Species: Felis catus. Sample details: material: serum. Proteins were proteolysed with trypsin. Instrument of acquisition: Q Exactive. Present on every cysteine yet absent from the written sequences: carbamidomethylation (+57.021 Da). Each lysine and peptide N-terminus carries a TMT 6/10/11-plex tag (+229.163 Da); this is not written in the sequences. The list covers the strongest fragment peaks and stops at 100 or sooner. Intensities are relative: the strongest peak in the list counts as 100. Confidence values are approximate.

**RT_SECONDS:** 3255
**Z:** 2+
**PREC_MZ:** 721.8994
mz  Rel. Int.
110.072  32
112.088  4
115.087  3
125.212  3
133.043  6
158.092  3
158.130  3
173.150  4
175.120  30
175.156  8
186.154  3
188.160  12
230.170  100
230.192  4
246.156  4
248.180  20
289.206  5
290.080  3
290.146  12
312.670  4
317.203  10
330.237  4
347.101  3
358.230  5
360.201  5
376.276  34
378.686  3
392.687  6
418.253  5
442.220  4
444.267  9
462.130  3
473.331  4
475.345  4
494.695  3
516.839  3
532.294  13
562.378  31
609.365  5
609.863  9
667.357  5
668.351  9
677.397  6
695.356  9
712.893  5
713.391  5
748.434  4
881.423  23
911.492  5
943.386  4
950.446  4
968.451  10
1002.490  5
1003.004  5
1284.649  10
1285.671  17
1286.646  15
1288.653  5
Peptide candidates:
- GSTGYADSVK, almost certain, 98%
Modified residues: only the fixed ones; Formula: C57[13C]8H105N13[15N]2O21; Calculated mass: 1441.7819 Da; Precursor error: +1.7 ppm; Matched intensity: 45%; Bond coverage: 6 of 9; Termini: one end was not made by the enzyme
Annotated peaks:
230.17  cleaved tag
376.28  y1
475.35  y2
532.29  b4
562.38  y3
667.36  a5
677.40  y4
695.36  b5
712.89  prec-H2O^2+
713.39  prec-NH3^2+
748.43  y5
881.42  b7
911.49  y6
950.45  b8-H2O
968.45  b8